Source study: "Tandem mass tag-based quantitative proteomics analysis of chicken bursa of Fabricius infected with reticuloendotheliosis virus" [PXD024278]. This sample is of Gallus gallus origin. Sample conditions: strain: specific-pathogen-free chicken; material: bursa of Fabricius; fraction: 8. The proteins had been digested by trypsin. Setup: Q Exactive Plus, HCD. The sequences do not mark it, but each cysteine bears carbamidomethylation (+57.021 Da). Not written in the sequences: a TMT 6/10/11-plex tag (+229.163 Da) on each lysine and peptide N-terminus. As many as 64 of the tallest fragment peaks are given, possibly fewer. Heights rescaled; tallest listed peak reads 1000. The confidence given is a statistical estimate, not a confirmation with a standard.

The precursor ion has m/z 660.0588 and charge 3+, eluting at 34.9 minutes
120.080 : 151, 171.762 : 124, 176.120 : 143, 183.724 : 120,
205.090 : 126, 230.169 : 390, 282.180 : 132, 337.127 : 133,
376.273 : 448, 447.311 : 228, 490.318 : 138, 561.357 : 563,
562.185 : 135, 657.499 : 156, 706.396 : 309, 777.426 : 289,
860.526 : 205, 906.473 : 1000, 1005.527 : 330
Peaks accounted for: 376.273 y1; 447.311 y2; 561.357 y3; 860.526 y6; 490.318 b2; 706.396 b4; 777.426 b5; 906.473 b6; 1005.527 b7; 120.080 imm F; 230.169 whole tag
ID: FLTDAEVISLVNAK, 0.99
Modified residues: only the fixed ones | Chemical formula: C85[13C]8H154N18[15N]2O26 | Calculated monoisotopic mass: 1977.1552 Da | Explained intensity: 79% | Cleavages seen: 9 of 13 | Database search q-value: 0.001 | Neutral mass: 1977.155 Da | Residues the ladder does not order: F1-L2, T3-D4, S9-V11